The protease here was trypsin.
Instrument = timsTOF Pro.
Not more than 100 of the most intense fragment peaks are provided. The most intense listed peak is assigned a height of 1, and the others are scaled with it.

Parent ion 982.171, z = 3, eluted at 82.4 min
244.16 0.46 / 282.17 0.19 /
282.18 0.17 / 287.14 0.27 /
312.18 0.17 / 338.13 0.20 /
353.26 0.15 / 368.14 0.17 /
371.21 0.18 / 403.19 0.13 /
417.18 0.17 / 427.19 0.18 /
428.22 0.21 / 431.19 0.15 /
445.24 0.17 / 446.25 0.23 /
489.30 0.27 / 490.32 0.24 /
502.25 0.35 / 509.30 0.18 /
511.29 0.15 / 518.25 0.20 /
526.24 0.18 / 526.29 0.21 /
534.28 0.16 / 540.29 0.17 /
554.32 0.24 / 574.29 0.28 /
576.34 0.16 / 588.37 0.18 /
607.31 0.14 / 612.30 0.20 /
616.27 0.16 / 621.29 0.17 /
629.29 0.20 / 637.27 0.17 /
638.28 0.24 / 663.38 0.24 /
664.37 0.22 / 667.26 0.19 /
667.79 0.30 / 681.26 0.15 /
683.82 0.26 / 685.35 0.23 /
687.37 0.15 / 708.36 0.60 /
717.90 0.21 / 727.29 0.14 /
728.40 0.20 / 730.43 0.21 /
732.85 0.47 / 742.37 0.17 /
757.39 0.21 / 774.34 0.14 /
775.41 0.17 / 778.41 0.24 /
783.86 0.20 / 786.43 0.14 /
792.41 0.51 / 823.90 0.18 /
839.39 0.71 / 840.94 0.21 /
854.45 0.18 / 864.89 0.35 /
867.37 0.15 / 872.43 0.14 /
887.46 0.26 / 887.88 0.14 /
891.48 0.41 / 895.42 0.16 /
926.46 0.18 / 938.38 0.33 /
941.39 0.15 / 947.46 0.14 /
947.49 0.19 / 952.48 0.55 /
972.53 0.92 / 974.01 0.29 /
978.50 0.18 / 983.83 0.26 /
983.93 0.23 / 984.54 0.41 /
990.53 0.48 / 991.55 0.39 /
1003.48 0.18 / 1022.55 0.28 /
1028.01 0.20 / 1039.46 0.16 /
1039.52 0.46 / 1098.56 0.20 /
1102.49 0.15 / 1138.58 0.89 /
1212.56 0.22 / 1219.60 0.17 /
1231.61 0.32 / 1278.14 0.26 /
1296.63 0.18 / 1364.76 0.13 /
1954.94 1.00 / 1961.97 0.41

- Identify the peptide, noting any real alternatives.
  ILYVSSEVVPYLAENEVSLMSYDVPK (confidence 0.99)

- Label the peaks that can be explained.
  244.16 is y2+; 489.30 is b4+; 574.29 is internal-PYLAE; 576.34 is b5+; 663.38 is b6+; 708.36 is y6+; 792.41 is b7+; 839.39 is y7+; 891.48 is b8+; 952.48 is y8+; 972.53 is b9-H2O+; 990.53 is b9+; 1039.52 is y9+; 1138.58 is y10+; 1219.60 is y22-H2O++; 1278.14 is y23++; 1954.94 is y17+

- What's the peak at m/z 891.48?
  Assignment for m/z 891.48: b8+, i.e. the first 8 residues (ILYVSSEV), charge 1+.

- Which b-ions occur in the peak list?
  b4, b5, b6, b7, b8 and b9.

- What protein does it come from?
  starch synthase (BKM63_05300, A0A1J7BUA4), residues 6 to 31; it is shared, with other genes numbering 1.

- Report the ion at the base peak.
  For m/z 1954.94, the assignment is y17+: the last 17 residues (PYLAENEVSLMSYDVPK), charge 1+.